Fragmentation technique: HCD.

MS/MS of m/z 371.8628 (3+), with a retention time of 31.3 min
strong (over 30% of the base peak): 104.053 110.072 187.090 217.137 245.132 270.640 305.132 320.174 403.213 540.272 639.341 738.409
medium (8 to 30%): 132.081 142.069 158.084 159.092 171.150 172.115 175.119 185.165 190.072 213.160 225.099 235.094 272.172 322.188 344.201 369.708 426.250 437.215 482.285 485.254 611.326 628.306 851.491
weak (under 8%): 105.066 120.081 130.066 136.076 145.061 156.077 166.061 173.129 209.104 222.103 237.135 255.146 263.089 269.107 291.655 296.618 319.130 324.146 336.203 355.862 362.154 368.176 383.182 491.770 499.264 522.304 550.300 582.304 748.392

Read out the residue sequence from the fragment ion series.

Since the precursor at m/z 371.8628 has charge 3+, its neutral mass is 1112.567 Da.

y series, C-terminal residue first, counted from water plus a proton (19.018):
y1 175.119: +156.101 = R
y2 272.172: +97.053 = P
y3 403.213: +131.041 = M
y4 540.272: +137.059 = H
y5 639.341: +99.069 = V
y6 738.409: +99.068 = V
y7 851.491: +113.082 = L/I
Going from the last y ion to the whole peptide (MH+): 262.08 = a gap that fits D + F, or M + M (order open)

So far the sequence reads [262.08]LVVHMPR, with masses in place of the unread parts. L stands for leucine or isoleucine, which have the same mass.

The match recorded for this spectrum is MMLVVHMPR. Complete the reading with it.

MM accounts for the 262.08 gap (calc. 262.081).
Its calculated mass is 1112.566 Da, and the precursor gives 1112.567.

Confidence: 99%
Peak identities:
ion	m/z
imm(M)	104.05
imm(H)	110.07
y1	175.12
internal-LV-CO	185.17
internal-LV	213.16
internal-ML-CO	217.14
a2	235.09
internal-VH	237.14
internal-ML	245.13
y2-NH3	255.15
b2	263.09
internal-HM	269.11
y4++	270.64
y2	272.17
y5++	320.17
internal-VVH	336.20
internal-MLV	344.20
internal-VHM	368.18
y6++	369.71
y3	403.21
y7++	426.25
y8++	491.77
y4	540.27
y5	639.34
y6	738.41
y7	851.49